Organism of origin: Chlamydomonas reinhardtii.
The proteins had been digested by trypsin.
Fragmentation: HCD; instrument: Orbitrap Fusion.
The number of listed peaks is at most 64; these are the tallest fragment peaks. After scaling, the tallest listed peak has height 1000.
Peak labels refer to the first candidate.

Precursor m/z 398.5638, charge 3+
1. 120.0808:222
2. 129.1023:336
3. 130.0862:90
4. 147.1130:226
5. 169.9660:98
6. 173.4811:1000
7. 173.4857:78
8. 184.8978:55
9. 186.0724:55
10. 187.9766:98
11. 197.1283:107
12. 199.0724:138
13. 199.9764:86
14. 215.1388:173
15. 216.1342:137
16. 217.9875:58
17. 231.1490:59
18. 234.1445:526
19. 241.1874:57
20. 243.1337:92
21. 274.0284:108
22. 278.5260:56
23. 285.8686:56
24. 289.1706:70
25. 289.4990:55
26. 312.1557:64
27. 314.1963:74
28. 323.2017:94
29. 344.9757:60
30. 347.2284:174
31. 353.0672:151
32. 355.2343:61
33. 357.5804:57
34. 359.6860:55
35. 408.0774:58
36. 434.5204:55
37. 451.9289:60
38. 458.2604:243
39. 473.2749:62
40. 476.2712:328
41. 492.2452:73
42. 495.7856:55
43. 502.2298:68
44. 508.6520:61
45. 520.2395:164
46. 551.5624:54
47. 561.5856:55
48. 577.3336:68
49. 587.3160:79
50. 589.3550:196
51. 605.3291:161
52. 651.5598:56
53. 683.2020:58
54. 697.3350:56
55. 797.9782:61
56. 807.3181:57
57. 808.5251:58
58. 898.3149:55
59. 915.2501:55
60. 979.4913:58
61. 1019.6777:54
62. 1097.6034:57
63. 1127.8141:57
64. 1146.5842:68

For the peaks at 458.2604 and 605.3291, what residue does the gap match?
With a residue mass of 147.0684, phenylalanine (F) matches the gap of 147.0687.

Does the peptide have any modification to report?
The answer is no.

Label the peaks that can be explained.
120.0808 F immonium | 129.1023 y1-H2O | 130.0862 y1-NH3 | 147.1130 y1 | 216.1342 y2-H2O | 234.1445 y2 | 347.2284 y3 | 458.2604 b4 | 476.2712 y4 | 492.2452 int KESF | 577.3336 a5 | 587.3160 b5-H2O | 589.3550 y5 | 605.3291 b5

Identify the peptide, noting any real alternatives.
LKESFIELSK
Estimated confidence: firm, 99%

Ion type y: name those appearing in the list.
y1, y2, y3, y4 and y5.

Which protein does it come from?
Eukaryotic translation initiation factor 3 subunit H (CHLRE_16g676314v5, A8JBC8), residues 147 to 156.